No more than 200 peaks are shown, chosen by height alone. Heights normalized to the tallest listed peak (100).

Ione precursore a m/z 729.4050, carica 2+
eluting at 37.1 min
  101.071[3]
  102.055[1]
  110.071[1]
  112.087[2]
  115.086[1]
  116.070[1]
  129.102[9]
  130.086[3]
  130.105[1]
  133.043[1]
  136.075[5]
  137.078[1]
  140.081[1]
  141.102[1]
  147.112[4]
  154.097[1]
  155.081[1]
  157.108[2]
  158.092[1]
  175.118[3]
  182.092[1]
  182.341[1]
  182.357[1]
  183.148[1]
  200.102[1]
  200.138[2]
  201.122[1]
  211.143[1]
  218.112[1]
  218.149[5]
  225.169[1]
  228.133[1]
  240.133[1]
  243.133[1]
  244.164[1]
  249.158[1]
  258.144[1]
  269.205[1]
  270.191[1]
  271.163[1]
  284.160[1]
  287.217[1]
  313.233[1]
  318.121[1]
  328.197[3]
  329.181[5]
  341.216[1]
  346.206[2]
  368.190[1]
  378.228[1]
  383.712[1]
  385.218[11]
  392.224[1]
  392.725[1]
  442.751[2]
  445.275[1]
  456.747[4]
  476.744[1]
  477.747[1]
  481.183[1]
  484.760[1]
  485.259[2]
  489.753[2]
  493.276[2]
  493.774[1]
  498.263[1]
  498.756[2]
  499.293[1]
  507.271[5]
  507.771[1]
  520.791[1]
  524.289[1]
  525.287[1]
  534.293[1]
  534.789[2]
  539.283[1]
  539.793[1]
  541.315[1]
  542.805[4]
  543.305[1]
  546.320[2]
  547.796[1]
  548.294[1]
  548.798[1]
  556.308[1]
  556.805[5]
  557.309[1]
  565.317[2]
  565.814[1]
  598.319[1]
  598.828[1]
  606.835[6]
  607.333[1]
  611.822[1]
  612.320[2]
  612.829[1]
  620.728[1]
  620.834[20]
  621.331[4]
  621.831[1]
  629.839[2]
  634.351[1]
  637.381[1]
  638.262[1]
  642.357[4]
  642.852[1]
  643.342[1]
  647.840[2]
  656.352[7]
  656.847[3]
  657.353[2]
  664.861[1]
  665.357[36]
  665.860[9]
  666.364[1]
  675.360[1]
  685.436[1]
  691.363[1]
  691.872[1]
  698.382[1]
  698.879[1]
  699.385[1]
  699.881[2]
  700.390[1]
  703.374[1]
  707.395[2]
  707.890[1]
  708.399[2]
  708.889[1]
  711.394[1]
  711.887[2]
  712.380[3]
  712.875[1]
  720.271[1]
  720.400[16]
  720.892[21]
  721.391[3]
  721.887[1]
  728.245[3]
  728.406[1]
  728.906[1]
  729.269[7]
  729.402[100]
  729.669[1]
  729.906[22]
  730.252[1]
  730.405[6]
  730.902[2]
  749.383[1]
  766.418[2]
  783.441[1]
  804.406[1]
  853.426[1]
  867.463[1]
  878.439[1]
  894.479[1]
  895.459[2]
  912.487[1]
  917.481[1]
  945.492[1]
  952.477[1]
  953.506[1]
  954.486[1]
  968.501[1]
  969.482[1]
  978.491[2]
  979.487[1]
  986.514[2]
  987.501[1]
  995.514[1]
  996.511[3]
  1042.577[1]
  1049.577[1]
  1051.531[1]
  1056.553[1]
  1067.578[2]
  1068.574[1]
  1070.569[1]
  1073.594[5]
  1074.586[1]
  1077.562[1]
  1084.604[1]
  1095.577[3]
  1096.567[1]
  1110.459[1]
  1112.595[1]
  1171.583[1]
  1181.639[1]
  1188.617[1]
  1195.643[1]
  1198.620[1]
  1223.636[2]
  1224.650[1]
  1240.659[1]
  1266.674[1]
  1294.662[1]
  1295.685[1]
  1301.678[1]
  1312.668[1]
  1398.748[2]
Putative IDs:
* RLDRLEETVQAK: 99%
Calculated mass: 1456.7998 Da
Precursor error: -3.0 ppm
Share of listed intensity explained: 64%
Cleavages seen: 10 of 11
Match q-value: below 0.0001
Protein match: Coronin-1A (CORO1A, P31146)
Position in protein: 450-461
Organism: Homo sapiens
Peak labels: Q immonium (101.071), E immonium (102.055), R-NH3 immonium (112.087), y1-H2O (129.102), y1-NH3 (130.086), y1-H2O iso1 (130.105), y1 (147.112), int QA (200.102), y2-H2O (200.138), y2-NH3 (201.122), y2 (218.149), int VQ (228.133), int LE (243.133), b2 (270.191), y3-H2O (328.197), y3-NH3 (329.181), y3 (346.206), b3-NH3 (368.190), b6-NH3++ (383.712), b3 (385.218), b6++ (392.224), b6++ iso1 (392.725), y4 (445.275), b7++ (456.747), b8-H2O++ (498.263), b8-NH3++ (498.756), b8++ (507.271), b8++ iso1 (507.771), b4-NH3 (524.289), b4 (541.315), y5 (546.320), b9-H2O++ (547.796), b9-NH3++ (548.294), b9-NH3++ iso1 (548.798), b9++ (556.805), b9++ iso1 (557.309), b10-H2O++ (611.822), b10-NH3++ (612.320), b10++ (620.834), b10++ iso1 (621.331), b10++ iso2 (621.831), b5-NH3 (637.381), b11-NH3++ (647.840), b11++ (656.352), y6 (675.360), prec-H2O++ (720.400), prec-NH3++ (720.892), prec-NH3++ iso1 (721.391), prec-NH3++ iso2 (721.887), prec++ (729.402), prec++ iso1 (729.906), prec++ iso2 (730.405), prec++ iso3 (730.902), b6-NH3 (766.418), b6 (783.441), y7 (804.406), b7-H2O (894.479), b7-NH3 (895.459), b7 (912.487), y8 (917.481), b8-H2O (995.514), b8-NH3 (996.511), y9-NH3 (1056.553), y9 (1073.594), a9 (1084.604), b9-NH3 (1095.577), b9 (1112.595), y10-NH3 (1171.583), y10 (1188.617), b10-NH3 (1223.636), b10-NH3 iso1 (1224.650), b10 (1240.659), b11-NH3 (1294.662)

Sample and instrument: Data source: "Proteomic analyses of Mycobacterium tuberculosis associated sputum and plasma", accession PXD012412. Species in the dataset: Mycobacterium tuberculosis and Homo sapiens. Proteomic survey of sputum and blood plasma from people with active tuberculosis, latent tuberculosis and healthy individuals, aiming to find biomarkers that distinguish infection outcomes. Conditions of this sample: extract: FASP tryptic digest. Proteolysis: trypsin. Instrument used: Q Exactive. Fragmentation used: HCD.